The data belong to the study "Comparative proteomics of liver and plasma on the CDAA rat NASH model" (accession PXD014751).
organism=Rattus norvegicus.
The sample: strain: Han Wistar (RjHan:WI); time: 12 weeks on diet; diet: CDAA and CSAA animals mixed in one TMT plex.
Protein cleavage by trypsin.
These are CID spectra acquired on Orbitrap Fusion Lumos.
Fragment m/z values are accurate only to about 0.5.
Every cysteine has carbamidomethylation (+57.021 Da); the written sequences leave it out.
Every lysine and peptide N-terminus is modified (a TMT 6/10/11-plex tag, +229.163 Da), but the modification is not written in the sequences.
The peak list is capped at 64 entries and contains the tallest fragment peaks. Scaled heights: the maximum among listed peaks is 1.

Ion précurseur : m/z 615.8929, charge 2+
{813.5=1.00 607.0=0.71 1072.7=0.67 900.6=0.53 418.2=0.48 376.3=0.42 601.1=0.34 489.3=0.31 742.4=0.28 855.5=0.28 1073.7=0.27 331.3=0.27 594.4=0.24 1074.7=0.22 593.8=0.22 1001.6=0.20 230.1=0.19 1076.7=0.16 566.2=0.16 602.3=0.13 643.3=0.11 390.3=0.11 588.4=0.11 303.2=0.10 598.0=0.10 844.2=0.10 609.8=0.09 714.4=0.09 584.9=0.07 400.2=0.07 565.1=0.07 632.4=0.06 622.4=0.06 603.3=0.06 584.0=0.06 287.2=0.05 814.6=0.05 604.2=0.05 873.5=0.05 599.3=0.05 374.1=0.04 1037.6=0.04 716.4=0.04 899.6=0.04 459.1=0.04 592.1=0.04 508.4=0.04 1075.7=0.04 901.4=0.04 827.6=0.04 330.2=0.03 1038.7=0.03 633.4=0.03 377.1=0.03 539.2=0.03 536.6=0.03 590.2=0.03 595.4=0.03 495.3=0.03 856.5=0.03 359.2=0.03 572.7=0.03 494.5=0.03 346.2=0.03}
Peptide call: TSPQVIK
Confidence in the match: secure, 99%
Molecular formula: C50[13C]8H101N11[15N]2O15
Theoretical neutral mass: 1229.7749 Da
Intensity explained: 54%
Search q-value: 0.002
Protein: Multifunctional fusion protein (Aldh4a1, B4F768)
Position in protein: 551-557
Organism: Rattus norvegicus
Termini: one end was not made by the enzyme
What each peak is: y5 at 813.5, prec-H2O++ at 607.0, y6 at 900.6, b2 at 418.2, y1 at 376.3, y2 at 489.3, b5 at 742.4, b6 at 855.5, b1 at 331.3, b4 at 643.3, a2 at 390.3, y3 at 588.4, a1 at 303.2, a5 at 714.4, b2-H2O at 400.2, y5 iso1 at 814.6, y4 at 716.4, y6 iso1 at 901.4, y1 iso1 at 377.1, b6 iso1 at 856.5